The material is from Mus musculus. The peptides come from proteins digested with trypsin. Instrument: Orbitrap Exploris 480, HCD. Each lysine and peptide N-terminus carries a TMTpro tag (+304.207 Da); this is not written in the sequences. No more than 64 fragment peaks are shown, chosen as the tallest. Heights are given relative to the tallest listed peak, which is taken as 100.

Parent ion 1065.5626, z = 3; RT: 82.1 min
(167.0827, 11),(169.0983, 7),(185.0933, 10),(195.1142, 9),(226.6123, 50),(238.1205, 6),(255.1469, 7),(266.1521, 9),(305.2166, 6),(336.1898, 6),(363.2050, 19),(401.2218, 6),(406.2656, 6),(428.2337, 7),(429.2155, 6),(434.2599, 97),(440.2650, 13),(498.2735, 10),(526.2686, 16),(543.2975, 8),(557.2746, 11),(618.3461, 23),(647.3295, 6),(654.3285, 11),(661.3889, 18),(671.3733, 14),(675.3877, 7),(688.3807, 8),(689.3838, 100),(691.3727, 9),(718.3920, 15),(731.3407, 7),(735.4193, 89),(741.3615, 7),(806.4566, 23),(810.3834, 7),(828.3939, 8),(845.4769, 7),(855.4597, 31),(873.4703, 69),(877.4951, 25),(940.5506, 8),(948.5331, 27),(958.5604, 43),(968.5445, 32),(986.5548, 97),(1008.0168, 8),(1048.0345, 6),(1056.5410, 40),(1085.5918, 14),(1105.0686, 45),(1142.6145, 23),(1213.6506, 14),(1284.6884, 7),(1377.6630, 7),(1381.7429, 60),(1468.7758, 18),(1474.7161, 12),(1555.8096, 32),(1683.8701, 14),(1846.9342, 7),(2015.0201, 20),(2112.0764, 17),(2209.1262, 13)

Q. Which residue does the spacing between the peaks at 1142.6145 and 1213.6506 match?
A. The distance between the peaks is 71.0361, which fits the residue mass of alanine (A), 71.0371.

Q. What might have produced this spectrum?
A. EPSAPSIPPPAYQSSPAAGHAAAPPTPAPR
Probability correct: 0.99

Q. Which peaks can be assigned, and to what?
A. 167.0827 is internal-PS-H2O; 169.0983 is internal-AP; 185.0933 is internal-PS; 195.1142 is internal-PP; 255.1469 is y2-NH3; 266.1521 is internal-PPA; 305.2166 is intact tag; 363.2050 is internal-PPPA; 406.2656 is a1; 429.2155 is internal-PPAY; 434.2599 is b1; 440.2650 is y4; 526.2686 is internal-PPPAY; 543.2975 is y11++; 557.2746 is internal-PPAYQ; 618.3461 is b3; 654.3285 is internal-PPPAYQ; 661.3889 is a4; 671.3733 is b4-H2O; 689.3838 is b4; 691.3727 is y15++; 718.3920 is y7-NH3; 735.4193 is y7; 806.4566 is y8; 845.4769 is a6; 855.4597 is b6-H2O; 873.4703 is b6; 877.4951 is y9; 948.5331 is y10; 958.5604 is a7; 968.5445 is b7-H2O; 986.5548 is b7; 1008.0168 is y21++; 1048.0345 is y22-NH3++; 1056.5410 is y22++; 1085.5918 is y11; 1105.0686 is y23++; 1142.6145 is y12; 1213.6506 is y13; 1284.6884 is y14; 1381.7429 is y15; 1468.7758 is y16; 1555.8096 is y17; 1683.8701 is y18; 1846.9342 is y19; 2015.0201 is y21; 2112.0764 is y22; 2209.1262 is y23

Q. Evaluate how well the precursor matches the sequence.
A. Theoretical m/z = 1065.5566, thus error = +5.6 ppm.

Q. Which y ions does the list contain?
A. y4, y7, y8, y9, y10, y11, y12, y13, y14, y15, y16, y17, y18, y19, y21, y22 and y23.